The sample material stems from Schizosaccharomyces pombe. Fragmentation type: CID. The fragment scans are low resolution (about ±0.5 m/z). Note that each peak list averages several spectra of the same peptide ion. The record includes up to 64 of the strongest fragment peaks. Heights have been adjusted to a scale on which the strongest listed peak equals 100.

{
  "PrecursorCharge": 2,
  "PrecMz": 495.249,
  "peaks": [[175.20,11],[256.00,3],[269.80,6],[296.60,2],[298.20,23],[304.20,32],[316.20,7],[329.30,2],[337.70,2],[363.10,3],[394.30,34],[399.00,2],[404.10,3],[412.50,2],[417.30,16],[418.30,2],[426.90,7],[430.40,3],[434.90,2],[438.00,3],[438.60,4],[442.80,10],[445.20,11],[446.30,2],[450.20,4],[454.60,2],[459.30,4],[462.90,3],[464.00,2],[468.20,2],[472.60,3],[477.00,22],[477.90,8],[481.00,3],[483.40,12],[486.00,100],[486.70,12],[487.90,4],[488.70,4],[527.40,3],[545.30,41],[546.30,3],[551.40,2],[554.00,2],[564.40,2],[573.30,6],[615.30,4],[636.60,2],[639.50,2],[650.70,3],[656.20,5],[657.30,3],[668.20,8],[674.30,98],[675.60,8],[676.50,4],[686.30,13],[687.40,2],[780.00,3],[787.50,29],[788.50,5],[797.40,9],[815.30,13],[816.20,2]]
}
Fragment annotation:
175.20,y1
298.20,b3-H2O
304.20,y2
316.20,b3
337.70,y5++
394.30,y6++
417.30,y3
418.30,y3 M+1
445.20,b4
446.30,b4 M+1
486.00,precursor-H2O++
527.40,y4-H2O
545.30,y4
546.30,y4 M+1
573.30,b5
674.30,y5
686.30,b6
687.40,b6 M+1
787.50,y6
788.50,y6 M+1
797.40,b7-H2O
815.30,b7
816.20,b7 M+1
Hits:
- DSIEQLER | almost certain
Modified residues: none | Calculated monoisotopic mass: 988.4825 Da | Intensity explained: 71% | Bonds covered: 6 of 7 | Protein match: Mitochondrial import protein 2 (mim2, G2TRP0) | Location: 30-37